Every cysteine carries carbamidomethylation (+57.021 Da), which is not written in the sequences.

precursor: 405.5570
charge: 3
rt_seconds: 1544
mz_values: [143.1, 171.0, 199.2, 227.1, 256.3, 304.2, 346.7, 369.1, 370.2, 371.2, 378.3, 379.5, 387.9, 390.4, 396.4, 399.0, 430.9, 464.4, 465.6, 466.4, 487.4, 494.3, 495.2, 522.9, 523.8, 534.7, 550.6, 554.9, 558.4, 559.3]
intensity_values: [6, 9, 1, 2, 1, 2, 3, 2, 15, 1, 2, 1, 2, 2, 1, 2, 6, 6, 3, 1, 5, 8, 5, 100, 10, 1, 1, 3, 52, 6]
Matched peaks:
- 430.9: y(8)++
- 487.4: y(9)++
- 522.9: y(10)++
- 558.4: y(11)++
- 171.0: b(2)+
- 390.4: y(4)-H2O+
- 143.1: a(2)+
Call: VAAIHDISGFGK [99%]
Explained intensity: 70%
Backbone bonds with an ion: 4 of 11
Precursor neutral mass: 1213.649 Da
Residues the ladder does not order: H5-K12

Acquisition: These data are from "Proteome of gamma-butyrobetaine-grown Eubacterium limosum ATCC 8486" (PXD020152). The sample was sourced from Eubacterium limosum. Sample conditions: strain: ATCC 8486; genome: CP019962.1; material: cells; treatment: gamma-butyrobetaine as growth substrate; dose: 50 mM; medium: defined anaerobic low salt medium. Proteins were cut into peptides with trypsin. The experiment used Orbitrap Fusion as its mass spectrometer. MS2 resolution: low (0.5 m/z tolerance).